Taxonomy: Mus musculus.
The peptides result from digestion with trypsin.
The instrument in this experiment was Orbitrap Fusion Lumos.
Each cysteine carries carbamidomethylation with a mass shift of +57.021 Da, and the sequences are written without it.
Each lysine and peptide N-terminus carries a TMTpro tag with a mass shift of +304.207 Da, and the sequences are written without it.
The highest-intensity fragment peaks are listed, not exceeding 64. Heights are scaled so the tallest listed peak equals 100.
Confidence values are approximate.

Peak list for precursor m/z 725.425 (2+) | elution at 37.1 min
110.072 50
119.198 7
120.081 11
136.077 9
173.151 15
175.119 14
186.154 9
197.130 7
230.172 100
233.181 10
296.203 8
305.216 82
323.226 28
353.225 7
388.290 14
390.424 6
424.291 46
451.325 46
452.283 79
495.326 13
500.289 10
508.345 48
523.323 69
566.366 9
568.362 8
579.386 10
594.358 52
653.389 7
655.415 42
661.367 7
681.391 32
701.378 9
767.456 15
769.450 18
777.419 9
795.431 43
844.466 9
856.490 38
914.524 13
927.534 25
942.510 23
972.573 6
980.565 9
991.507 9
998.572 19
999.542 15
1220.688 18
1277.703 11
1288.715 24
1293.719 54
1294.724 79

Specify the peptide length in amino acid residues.
It has 8 residues.

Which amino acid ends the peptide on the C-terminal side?
K, lysine.

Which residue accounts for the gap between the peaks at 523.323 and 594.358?
The gap amounts to 71.035; the matching residue is alanine (A) at residue mass 71.037.

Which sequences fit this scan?
* FAASNFGK: high

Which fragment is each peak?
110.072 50 ?
119.198 7 ?
120.081 11 F immonium
136.077 9 ?
173.151 15 ?
175.119 14 ?
186.154 9 ?
197.130 7 ?
230.172 100 ?
233.181 10 ?
296.203 8 ?
305.216 82 intact tag
323.226 28 ?
353.225 7 ?
388.290 14 ?
390.424 6 ?
424.291 46 a1+
451.325 46 y1+
452.283 79 b1+
495.326 13 a2+
500.289 10 ?
508.345 48 y2+
523.323 69 b2+
566.366 9 a3+
568.362 8 ?
579.386 10 ?
594.358 52 b3+
653.389 7 ?
655.415 42 y3+
661.367 7 ?
681.391 32 b4+
701.378 9 ?
767.456 15 ?
769.450 18 y4+
777.419 9 b5-H2O+
795.431 43 b5+
844.466 9 ?
856.490 38 y5+
914.524 13 ?
927.534 25 y6+
942.510 23 b6+
972.573 6 ?
980.565 9 y7-H2O+
991.507 9 ?
998.572 19 y7+
999.542 15 b7+
1220.688 18 ?
1277.703 11 ?
1288.715 24 ?
1293.719 54 ?
1294.724 79 ?

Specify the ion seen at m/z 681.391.
The peak at m/z 681.391 comes from b4+, that is, the first 4 residues (FAAS), charge 1+.

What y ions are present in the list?
y1, y2, y3, y4, y5, y6 and y7.

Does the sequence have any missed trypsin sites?
None.

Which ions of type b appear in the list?
b1, b2, b3, b4, b5, b6 and b7.